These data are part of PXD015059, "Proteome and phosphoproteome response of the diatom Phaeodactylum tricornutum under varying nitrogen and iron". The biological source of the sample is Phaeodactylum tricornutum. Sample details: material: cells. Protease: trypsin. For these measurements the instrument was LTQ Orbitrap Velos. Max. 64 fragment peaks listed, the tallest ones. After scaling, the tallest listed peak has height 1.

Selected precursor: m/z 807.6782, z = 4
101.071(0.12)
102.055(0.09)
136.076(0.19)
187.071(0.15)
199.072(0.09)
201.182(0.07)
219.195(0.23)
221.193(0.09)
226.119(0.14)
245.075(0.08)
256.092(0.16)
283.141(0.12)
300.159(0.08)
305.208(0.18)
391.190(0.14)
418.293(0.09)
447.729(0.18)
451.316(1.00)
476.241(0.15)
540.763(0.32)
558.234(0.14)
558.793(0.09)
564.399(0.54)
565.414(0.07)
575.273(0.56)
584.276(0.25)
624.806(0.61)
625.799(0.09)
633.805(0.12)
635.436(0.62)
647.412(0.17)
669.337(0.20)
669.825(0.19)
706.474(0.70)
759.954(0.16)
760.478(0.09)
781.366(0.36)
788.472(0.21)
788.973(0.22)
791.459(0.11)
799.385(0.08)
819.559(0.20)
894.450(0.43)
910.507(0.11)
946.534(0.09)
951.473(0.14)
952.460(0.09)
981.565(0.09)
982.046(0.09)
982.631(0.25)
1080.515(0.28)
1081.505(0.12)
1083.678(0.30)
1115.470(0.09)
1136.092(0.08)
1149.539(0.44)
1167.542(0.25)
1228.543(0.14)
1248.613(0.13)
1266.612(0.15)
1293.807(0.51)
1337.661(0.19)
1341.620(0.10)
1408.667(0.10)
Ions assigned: 451.32 is y1 +K[iTRAQ8plex] | 564.40 is y2 +L | 635.44 is y3 +A | 706.47 is y4 +A | 819.56 is y5 +L | 982.63 is y6 +Y | 1083.68 is y7 +T | 1293.81 is y9 +PI | 647.41 is y9++ | 759.95 is y11++ +PQ | 788.47 is y12++ +G | 910.51 is y14++ +DE | 781.37 is b4 | 894.45 is b5 +L | 951.47 is b6 +G | 1080.52 is b7 +E | 1167.54 is b8 +S | 1266.61 is b9 +V | 1337.66 is b10 +A | 1149.54 is b8-H2O | 1248.61 is b9-H2O | 187.07 is int GE | 226.12 is int PQ | 245.08 is int DE | 283.14 is int GPQ | 101.07 is imm Q | 102.06 is imm E | 136.08 is imm Y | 788.97 is y12++ isotope
Sequence: [iTRAQ8plex]-EM[Oxidation]AELGESVAADEGPQPITYLAALK[iTRAQ8plex]
Chance of being right: 0.99
Modifications: an iTRAQ 8-plex tag on the N-terminus, oxidation on M2 and an iTRAQ 8-plex tag on K25; Chemical formula: C128[13C]14H231N33[15N]2O47S; Monoisotopic mass: 3226.6893 Da; Cleavages seen: 18 of 24; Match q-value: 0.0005; Source protein: Major facilitator superfamily (MFS) profile domain-containing protein (PHATRDRAFT_43611, B7FSU9); Species: Phaeodactylum tricornutum; Residues the ladder does not order: E1-E4, D12-E13, P15-Q16, P17-I18